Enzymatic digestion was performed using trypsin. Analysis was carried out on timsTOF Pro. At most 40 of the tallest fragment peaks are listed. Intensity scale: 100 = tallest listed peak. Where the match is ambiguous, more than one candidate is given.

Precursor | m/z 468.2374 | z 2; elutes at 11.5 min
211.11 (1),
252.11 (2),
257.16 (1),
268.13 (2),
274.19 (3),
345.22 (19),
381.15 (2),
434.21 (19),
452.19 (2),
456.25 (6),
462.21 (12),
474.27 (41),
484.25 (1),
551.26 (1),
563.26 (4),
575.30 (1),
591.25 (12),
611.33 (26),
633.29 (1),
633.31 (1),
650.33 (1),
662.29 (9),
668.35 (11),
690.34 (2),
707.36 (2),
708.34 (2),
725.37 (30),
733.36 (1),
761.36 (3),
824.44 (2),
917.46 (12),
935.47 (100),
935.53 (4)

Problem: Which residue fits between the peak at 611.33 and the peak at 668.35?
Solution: The residue matching the gap of 57.02 is glycine (G), residue mass 57.02.

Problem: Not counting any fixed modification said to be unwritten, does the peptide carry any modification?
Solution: Affirmative: cyclisation to pyroglutamate on the N-terminus.

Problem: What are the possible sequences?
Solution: [Glu->pyro-Glu]-EVGGHEAVR
How sure: highly likely
Also possible: none found

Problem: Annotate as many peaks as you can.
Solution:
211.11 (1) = b(2),
252.11 (2) = GGH internal,
257.16 (1) = y(2)-NH3,
268.13 (2) = b(3),
274.19 (3) = y(2),
345.22 (19) = y(3),
381.15 (2) = GGHE internal,
434.21 (19) = a(5),
452.19 (2) = unassigned,
456.25 (6) = unassigned,
462.21 (12) = b(5),
474.27 (41) = y(4),
484.25 (1) = unassigned,
551.26 (1) = unassigned,
563.26 (4) = a(6),
575.30 (1) = unassigned,
591.25 (12) = b(6),
611.33 (26) = y(5),
633.29 (1) = unassigned,
633.31 (1) = unassigned,
650.33 (1) = y(6)-H2O,
662.29 (9) = b(7),
668.35 (11) = y(6),
690.34 (2) = unassigned,
707.36 (2) = y(7)-H2O,
708.34 (2) = y(7)-NH3,
725.37 (30) = y(7),
733.36 (1) = a(8),
761.36 (3) = b(8),
824.44 (2) = y(8),
917.46 (12) = unassigned,
935.47 (100) = parent,
935.53 (4) = unassigned

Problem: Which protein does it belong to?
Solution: Periplasmic protein (CCNA_03156, A0A0H3CCI1), residues 135 to 143.